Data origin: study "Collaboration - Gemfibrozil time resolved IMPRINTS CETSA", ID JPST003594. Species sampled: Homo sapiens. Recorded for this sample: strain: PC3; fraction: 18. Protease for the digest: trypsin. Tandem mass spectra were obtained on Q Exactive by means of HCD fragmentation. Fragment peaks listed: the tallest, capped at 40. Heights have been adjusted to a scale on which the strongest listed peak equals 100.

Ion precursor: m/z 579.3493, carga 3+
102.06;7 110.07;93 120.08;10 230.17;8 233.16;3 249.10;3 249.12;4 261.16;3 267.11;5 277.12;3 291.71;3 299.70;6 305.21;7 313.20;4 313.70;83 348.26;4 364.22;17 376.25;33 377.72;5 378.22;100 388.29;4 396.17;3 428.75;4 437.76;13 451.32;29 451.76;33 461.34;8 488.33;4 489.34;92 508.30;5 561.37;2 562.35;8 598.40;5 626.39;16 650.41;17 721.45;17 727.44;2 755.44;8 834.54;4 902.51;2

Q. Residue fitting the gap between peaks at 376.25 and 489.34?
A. The observed gap, 113.09, agrees with the residue mass of leucine or isoleucine (L/I), 113.08.

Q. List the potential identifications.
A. (tmtpro)-AIHEFLAAQK(tmtpro) - secure, 99%

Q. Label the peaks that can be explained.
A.
b4^2: 378.22
imm H: 110.07
b2: 489.34
b3^2: 313.70
b1: 376.25
b5^2: 451.76
y1: 451.32
y3: 650.41
y4: 721.45
b3: 626.39
imm F: 120.08
b4: 755.44
y2-NH3: 562.35
a2: 461.34
tag ion: 305.21
imm E: 102.06
b6^2: 508.30
int HE: 267.11
a3: 598.40
y5: 834.54
a1: 348.26
int EF-CO: 249.12
int EF: 277.12
int FL: 261.16
int FL-CO: 233.16
int HE-H2O: 249.10
b5: 902.51
y2-H2O: 561.37
a4: 727.44

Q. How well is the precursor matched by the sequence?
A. theoretical_mz=579.3499; error=-1.0 ppm.